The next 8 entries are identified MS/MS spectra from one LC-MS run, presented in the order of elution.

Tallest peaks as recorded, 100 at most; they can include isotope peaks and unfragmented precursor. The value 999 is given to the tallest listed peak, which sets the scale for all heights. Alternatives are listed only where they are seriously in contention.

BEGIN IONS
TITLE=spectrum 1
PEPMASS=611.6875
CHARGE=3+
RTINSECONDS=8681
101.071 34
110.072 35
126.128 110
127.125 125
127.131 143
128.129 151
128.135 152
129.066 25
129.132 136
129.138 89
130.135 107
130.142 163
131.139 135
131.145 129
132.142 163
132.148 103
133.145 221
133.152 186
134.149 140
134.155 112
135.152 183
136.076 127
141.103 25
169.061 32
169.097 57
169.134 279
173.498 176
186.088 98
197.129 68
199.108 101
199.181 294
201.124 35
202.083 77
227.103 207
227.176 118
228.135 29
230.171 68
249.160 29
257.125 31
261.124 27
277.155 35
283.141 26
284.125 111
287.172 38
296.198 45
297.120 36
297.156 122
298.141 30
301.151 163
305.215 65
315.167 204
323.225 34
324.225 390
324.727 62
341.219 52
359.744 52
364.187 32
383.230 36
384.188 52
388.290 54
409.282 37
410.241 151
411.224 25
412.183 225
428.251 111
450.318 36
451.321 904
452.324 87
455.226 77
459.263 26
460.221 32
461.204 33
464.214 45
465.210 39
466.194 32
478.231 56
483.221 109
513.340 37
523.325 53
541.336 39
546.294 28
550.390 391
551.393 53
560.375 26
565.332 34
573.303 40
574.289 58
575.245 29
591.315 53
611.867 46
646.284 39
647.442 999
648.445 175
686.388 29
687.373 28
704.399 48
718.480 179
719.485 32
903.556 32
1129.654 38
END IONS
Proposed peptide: LINSLYPEGQAPVK[TMTpro] 99%
Error: +2.1 ppm
Taxon: Mus musculus
Fragment assignments: y1 (451.321), y2 (550.390), y3 (647.442), y3 2+ (324.225), y4 (718.480), y4 2+ (359.744), y6 (903.556), y8 (1129.654), y8 2+ (565.332), b2 (227.176), b3 (341.219), b4 (428.251), b5 (541.336), b6 (704.399), b4-H2O (410.241), b4-NH3 (411.224), b5-H2O (523.325), b6-H2O (686.388), b6-NH3 (687.373), a2 (199.181), a5 (513.340), int(AP-CO) (141.103), int(AP) (169.097), int(PV-CO) (169.134), int(GQ) (186.088), int(PV) (197.129), int(PE-CO) (199.108), int(SL) (201.124), int(NS) (202.083), int(PE) (227.103), int(IN) (228.135), int(LY-CO) (249.160), int(GQA) (257.125), int(YP) (261.124), int(LY) (277.155), int(PEG) (284.125), int(QAP) (297.156), int(INS) (315.167), int(SLY) (364.187), int(PEGQ) (412.183), int(NSLY) (478.231), int(PEGQA) (483.221), Imm-Q (101.071), Imm-Y (136.076), tag ion (305.215), reporter ion (126.128), reporter ion (127.125), reporter ion (127.131), reporter ion (128.129), reporter ion (128.135), reporter ion (129.132), reporter ion (129.138), reporter ion (130.135), reporter ion (130.142), reporter ion (131.139), reporter ion (131.145), reporter ion (132.142), reporter ion (132.148), reporter ion (133.145), reporter ion (133.152), reporter ion (134.149), reporter ion (134.155), reporter ion (135.152), y3 2+ iso1 (324.727), y1 iso1 (452.324), y2 iso1 (551.393), y3 iso1 (648.445), y4 iso1 (719.485)

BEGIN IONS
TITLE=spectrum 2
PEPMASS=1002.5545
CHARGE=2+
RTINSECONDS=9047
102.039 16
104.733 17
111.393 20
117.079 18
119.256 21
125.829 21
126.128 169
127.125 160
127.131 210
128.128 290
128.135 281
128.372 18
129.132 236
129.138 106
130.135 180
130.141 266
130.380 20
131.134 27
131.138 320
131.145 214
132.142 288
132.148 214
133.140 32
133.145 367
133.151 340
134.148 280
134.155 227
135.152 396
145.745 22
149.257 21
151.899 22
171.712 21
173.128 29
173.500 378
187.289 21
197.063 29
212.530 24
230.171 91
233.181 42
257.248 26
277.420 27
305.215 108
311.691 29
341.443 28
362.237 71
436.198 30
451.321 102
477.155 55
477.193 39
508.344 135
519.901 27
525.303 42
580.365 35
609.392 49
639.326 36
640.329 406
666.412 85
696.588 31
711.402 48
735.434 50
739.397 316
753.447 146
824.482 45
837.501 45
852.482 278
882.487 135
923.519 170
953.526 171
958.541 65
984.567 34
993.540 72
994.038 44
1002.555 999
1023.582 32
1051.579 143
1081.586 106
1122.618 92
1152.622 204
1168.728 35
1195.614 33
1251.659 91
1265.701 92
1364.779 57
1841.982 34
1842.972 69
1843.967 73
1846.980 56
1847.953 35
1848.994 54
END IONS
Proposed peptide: [TMTpro]-GYDVIAQAQ[Deamidated]SGTGK[TMTpro] 99%
Error: +6.2 ppm
Fragment assignments: y1 (451.321), y2 (508.344), y3 (609.392), y4 (666.412), y5 (753.447), y6 (882.487), y7 (953.526), y8 (1081.586), y9 (1152.622), y10 (1265.701), y11 (1364.779), b1 (362.237), b2 (525.303), b3 (640.329), b4 (739.397), b5 (852.482), b6 (923.519), b7 (1051.579), b8 (1122.618), b9 (1251.659), y5-H2O (735.434), a4 (711.402), a5 (824.482), a7 (1023.582), p-H2O 2+ (993.540), p 2+ (1002.555), tag ion (305.215), reporter ion (126.128), reporter ion (127.125), reporter ion (127.131), reporter ion (128.128), reporter ion (128.135), reporter ion (129.132), reporter ion (129.138), reporter ion (130.135), reporter ion (130.141), reporter ion (131.134), reporter ion (131.138), reporter ion (131.145), reporter ion (132.142), reporter ion (132.148), reporter ion (133.140), reporter ion (133.145), reporter ion (133.151), reporter ion (134.148), reporter ion (134.155), reporter ion (135.152), p-H2O 2+ iso1 (994.038)

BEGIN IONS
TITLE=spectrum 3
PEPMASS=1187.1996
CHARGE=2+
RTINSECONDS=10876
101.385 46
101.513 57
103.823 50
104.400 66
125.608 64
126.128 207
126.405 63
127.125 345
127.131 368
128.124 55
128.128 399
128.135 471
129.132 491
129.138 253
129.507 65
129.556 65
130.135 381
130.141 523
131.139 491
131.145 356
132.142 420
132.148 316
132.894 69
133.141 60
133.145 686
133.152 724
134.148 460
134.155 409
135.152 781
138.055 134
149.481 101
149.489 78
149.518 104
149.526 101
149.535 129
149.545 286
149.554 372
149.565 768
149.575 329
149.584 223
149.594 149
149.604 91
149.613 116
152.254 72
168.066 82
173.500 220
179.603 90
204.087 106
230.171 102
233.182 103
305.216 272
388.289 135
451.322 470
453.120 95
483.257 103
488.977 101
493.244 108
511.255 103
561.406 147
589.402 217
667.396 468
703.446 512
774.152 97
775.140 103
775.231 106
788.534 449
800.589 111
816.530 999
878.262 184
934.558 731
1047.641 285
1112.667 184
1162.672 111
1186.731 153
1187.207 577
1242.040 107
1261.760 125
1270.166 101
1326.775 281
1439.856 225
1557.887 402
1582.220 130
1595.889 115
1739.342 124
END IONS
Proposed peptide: K[TMTpro]GVNLPGAAVDLPAVSEK[TMTpro] 95%
Error: -3.3 ppm
Taxon: Mus musculus
Fragment assignments: y1 (451.322), y3 (667.396), y6 (934.558), y7 (1047.641), y8 (1162.672), y13 (1557.887), b3 (589.402), b4 (703.446), b5 (816.530), b11 (1326.775), b12 (1439.856), a3 (561.406), a5 (788.534), p 2+ (1187.207), int(PGAAVD) (511.255), tag ion (305.216), reporter ion (126.128), reporter ion (127.125), reporter ion (127.131), reporter ion (128.124), reporter ion (128.128), reporter ion (128.135), reporter ion (129.132), reporter ion (129.138), reporter ion (130.135), reporter ion (130.141), reporter ion (131.139), reporter ion (131.145), reporter ion (132.142), reporter ion (132.148), reporter ion (133.141), reporter ion (133.145), reporter ion (133.152), reporter ion (134.148), reporter ion (134.155), reporter ion (135.152)

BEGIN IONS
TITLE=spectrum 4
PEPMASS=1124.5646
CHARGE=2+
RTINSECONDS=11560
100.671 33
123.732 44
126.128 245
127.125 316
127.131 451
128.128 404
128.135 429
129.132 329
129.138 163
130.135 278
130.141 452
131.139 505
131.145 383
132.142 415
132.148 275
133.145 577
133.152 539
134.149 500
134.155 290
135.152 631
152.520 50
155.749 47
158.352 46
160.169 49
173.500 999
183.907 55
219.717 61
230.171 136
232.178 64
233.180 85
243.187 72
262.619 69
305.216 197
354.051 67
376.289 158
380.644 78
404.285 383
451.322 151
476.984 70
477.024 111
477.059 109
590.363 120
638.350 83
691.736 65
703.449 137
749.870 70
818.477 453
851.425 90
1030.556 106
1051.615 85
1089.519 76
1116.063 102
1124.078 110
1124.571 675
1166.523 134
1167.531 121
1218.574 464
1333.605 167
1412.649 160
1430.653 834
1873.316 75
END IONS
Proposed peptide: [TMTpro]-VWLDPN[Deamidated]ETNEIANANSR 90%
Error: +2.4 ppm
Taxon: Mus musculus
Fragment assignments: y11 (1218.574), y12 (1333.605), y13 (1430.653), b1 (404.285), b2 (590.363), b3 (703.449), b4 (818.477), b6 (1030.556), y13-H2O (1412.649), a1 (376.289), p-NH3 2+ (1116.063), p 2+ (1124.571), tag ion (305.216), reporter ion (126.128), reporter ion (127.125), reporter ion (127.131), reporter ion (128.128), reporter ion (128.135), reporter ion (129.132), reporter ion (129.138), reporter ion (130.135), reporter ion (130.141), reporter ion (131.139), reporter ion (131.145), reporter ion (132.142), reporter ion (132.148), reporter ion (133.145), reporter ion (133.152), reporter ion (134.149), reporter ion (134.155), reporter ion (135.152)

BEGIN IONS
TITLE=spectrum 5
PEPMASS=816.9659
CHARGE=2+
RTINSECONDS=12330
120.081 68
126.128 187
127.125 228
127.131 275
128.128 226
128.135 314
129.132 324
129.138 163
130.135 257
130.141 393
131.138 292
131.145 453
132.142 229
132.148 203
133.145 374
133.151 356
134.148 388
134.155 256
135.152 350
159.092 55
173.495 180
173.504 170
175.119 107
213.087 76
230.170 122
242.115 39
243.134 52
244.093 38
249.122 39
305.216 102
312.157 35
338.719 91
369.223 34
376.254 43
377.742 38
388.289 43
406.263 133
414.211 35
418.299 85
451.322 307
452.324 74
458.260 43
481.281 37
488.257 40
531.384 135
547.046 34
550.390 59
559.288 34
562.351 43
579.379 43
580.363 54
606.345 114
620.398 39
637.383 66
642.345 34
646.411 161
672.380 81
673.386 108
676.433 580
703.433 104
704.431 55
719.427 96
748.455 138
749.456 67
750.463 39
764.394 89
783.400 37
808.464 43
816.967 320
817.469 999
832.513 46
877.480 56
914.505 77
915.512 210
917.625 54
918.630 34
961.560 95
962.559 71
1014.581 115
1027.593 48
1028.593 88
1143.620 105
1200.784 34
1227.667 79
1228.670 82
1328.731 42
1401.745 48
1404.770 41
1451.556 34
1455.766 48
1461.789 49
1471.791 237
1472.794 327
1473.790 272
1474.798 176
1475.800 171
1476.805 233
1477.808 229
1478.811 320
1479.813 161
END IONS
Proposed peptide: [TMTpro]-TAEILELAGNAAR 90%
Error: +0.3 ppm
Fragment assignments: y1 (175.119), y5 (488.257), y6 (559.288), y7 (672.380), y9 (914.505), y10 (1027.593), y12 (1227.667), b1 (406.263), b3 (606.345), b4 (719.427), b5 (832.513), b6 (961.560), y4-NH3 (414.211), y8-H2O (783.400), p-NH3 2+ (808.464), p 2+ (816.967), tag ion (305.216), reporter ion (126.128), reporter ion (127.125), reporter ion (127.131), reporter ion (128.128), reporter ion (128.135), reporter ion (129.132), reporter ion (129.138), reporter ion (130.135), reporter ion (130.141), reporter ion (131.138), reporter ion (131.145), reporter ion (132.142), reporter ion (132.148), reporter ion (133.145), reporter ion (133.151), reporter ion (134.148), reporter ion (134.155), reporter ion (135.152), b6 iso1 (962.559), y12 iso1 (1228.670)

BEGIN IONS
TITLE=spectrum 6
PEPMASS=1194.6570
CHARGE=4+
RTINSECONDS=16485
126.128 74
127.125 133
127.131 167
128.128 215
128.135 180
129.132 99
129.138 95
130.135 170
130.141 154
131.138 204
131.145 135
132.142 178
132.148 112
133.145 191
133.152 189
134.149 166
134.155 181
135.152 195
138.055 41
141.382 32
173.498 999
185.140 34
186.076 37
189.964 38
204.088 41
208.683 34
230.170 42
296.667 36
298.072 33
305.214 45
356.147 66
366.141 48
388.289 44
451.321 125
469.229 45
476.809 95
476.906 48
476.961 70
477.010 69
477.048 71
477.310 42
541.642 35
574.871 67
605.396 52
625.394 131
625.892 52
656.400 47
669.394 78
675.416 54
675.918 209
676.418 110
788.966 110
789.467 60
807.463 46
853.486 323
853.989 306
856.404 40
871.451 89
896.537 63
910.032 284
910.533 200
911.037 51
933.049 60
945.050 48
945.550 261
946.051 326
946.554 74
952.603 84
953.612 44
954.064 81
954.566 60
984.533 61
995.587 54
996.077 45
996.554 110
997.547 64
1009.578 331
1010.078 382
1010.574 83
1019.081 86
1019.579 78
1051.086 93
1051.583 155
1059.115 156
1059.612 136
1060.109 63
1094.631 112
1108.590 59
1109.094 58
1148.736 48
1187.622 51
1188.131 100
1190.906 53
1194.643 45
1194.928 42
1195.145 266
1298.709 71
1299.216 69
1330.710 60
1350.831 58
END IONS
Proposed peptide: [TMTpro]-QSK[TMTpro]PVTTPEEIAQVATISAN[Deamidated]GDK[TMTpro]DIGNIISDAM[Oxidation]K[TMTpro] 90%; else [TMTpro]-QSK[TMTpro]PVTTPEEIAQVATISANGDK[TMTpro]DIGN[Deamidated]IISDAM[Oxidation]K[TMTpro] 5%
Error: -1.4 ppm
Taxon: Mus musculus
Fragment assignments (top candidate): y1 (451.321), y3 (669.394), y5 (871.451), y6 (984.533), y14 2+ (1051.086), y15 2+ (1108.590), y17 2+ (1187.622), b3 (952.603), b3 2+ (476.809), b5 (1148.736), b5 2+ (574.871), b6 2+ (625.394), b7 (1350.831), b7 2+ (675.918), b9 2+ (788.966), b10 2+ (853.486), b11 2+ (910.032), b12 2+ (945.550), b13 2+ (1009.578), b14 2+ (1059.115), b15 2+ (1094.631), y3-CH4SO (605.396), y14-CH4SO 2+ (1019.081), int(PEE) (356.147), int(PEEI) (469.229), tag ion (305.214), reporter ion (126.128), reporter ion (127.125), reporter ion (127.131), reporter ion (128.128), reporter ion (128.135), reporter ion (129.132), reporter ion (129.138), reporter ion (130.135), reporter ion (130.141), reporter ion (131.138), reporter ion (131.145), reporter ion (132.142), reporter ion (132.148), reporter ion (133.145), reporter ion (133.152), reporter ion (134.149), reporter ion (134.155), reporter ion (135.152), b6 2+ iso1 (625.892), b7 2+ iso1 (676.418), b9 2+ iso1 (789.467), b10 2+ iso1 (853.989), b11 2+ iso1 (910.533), b11 2+ iso2 (911.037), b12 2+ iso1 (946.051), b12 2+ iso2 (946.554), b3 iso1 (953.612), b13 2+ iso1 (1010.078), b13 2+ iso2 (1010.574), y14-CH4SO 2+ iso1 (1019.579), y14 2+ iso1 (1051.583), b14 2+ iso1 (1059.612), b14 2+ iso2 (1060.109), y15 2+ iso1 (1109.094), y17 2+ iso1 (1188.131)

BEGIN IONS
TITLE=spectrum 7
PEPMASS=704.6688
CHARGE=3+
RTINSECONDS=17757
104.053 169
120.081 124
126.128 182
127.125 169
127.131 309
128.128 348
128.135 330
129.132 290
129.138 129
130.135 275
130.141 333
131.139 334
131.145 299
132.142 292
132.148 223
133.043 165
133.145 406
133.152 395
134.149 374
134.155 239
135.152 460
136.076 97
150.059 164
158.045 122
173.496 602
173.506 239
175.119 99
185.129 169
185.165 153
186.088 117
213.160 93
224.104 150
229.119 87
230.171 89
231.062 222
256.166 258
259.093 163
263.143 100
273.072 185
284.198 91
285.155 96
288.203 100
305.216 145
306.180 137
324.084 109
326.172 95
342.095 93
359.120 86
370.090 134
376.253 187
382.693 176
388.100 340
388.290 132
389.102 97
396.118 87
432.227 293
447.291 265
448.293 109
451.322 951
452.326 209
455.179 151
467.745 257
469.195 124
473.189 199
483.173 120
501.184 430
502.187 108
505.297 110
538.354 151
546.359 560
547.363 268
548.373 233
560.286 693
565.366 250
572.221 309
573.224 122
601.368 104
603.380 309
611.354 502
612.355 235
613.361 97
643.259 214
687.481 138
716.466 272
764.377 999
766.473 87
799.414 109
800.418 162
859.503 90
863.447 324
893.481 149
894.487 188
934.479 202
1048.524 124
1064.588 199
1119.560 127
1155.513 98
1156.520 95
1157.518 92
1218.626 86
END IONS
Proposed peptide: [TMTpro]-AEGSDVANAVLDGADC[Carbamidomethyl]IM 99%
Error: +0.5 ppm
Taxon: Mus musculus
Fragment assignments: y1 (150.059), y2 (263.143), b1 (376.253), b2 (505.297), b5 (764.377), b6 (863.447), b7 (934.479), b8 (1048.524), b9 (1119.560), b10 (1218.626), Imm-M (104.053), Imm-C(cam) (133.043), tag ion (305.216), reporter ion (126.128), reporter ion (127.125), reporter ion (127.131), reporter ion (128.128), reporter ion (128.135), reporter ion (129.132), reporter ion (129.138), reporter ion (130.135), reporter ion (130.141), reporter ion (131.139), reporter ion (131.145), reporter ion (132.142), reporter ion (132.148), reporter ion (133.145), reporter ion (133.152), reporter ion (134.149), reporter ion (134.155), reporter ion (135.152)

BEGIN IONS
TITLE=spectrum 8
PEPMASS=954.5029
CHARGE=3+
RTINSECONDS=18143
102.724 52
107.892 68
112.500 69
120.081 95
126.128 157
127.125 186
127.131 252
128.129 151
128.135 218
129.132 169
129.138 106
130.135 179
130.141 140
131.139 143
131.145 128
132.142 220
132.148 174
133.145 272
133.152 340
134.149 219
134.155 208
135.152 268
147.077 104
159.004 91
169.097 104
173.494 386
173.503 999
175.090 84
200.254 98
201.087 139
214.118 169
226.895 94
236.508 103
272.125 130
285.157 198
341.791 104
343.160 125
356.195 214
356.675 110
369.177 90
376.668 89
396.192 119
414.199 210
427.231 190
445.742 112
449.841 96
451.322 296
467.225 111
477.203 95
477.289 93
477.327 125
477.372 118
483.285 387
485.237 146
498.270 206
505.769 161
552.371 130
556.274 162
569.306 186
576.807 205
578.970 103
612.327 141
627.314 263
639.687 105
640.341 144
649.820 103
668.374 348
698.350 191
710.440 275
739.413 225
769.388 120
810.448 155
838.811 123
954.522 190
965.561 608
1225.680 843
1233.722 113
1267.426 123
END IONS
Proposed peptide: EAAAAAAAAVAAAAAAAAAAEPYPASGTTK[TMTpro] 90%
Error: -0.8 ppm
Taxon: Mus musculus
Fragment assignments: y1 (451.322), y2 (552.371), y4 (710.440), y7 (965.561), y7 2+ (483.285), y9 (1225.680), b2 (201.087), b3 (272.125), b4 (343.160), b5 (414.199), b6 (485.237), b7 (556.274), b8 (627.314), b9 (698.350), b5-H2O (396.192), b6-H2O (467.225), int(AAA) (214.118), int(AAAA) (285.157), int(AAEP) (369.177), reporter ion (126.128), reporter ion (127.125), reporter ion (127.131), reporter ion (128.129), reporter ion (128.135), reporter ion (129.132), reporter ion (129.138), reporter ion (130.135), reporter ion (130.141), reporter ion (131.139), reporter ion (131.145), reporter ion (132.142), reporter ion (132.148), reporter ion (133.145), reporter ion (133.152), reporter ion (134.149), reporter ion (134.155), reporter ion (135.152)

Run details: Biological source: Mus musculus. Proteins were subjected to digestion with trypsin. Fragmentation by HCD; spectra measured on Orbitrap Fusion.